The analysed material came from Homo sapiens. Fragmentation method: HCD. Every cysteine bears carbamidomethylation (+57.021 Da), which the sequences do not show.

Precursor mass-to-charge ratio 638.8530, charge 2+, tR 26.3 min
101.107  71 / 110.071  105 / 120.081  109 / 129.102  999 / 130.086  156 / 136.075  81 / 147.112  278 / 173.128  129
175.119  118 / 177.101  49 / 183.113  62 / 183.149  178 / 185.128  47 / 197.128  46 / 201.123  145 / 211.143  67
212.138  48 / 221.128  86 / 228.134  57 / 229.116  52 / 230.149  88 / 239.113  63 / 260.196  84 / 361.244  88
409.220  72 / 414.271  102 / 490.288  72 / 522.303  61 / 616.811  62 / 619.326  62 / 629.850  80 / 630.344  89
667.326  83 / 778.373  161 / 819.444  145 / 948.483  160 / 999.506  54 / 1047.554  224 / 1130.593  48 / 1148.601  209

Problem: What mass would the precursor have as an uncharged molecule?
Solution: 1275.691 Da, calculated as (m/z − 1.00728) × 2.

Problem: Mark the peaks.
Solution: 147.112 = y1 | 260.196 = y2 | 361.244 = y3 | 490.288 = y4 | 619.326 = y5 | 819.444 = y7 | 948.483 = y8 | 1047.554 = y9 | 1148.601 = y10 | 230.149 = b2 | 1130.593 = b10 | 129.102 = y1-H2O | 130.086 = y1-NH3 | 212.138 = b2-H2O | 999.506 = b9-H2O | 101.107 = a1 | 629.850 = prec-H2O++ | 630.344 = prec-NH3++

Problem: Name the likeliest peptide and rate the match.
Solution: KTVESLEETLK [near certain, 99%]

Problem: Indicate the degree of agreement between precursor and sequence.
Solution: Calculated m/z: 638.8534; error: -0.6 ppm.

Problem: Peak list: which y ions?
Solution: y1, y2, y3, y4, y5, y7, y8, y9 and y10.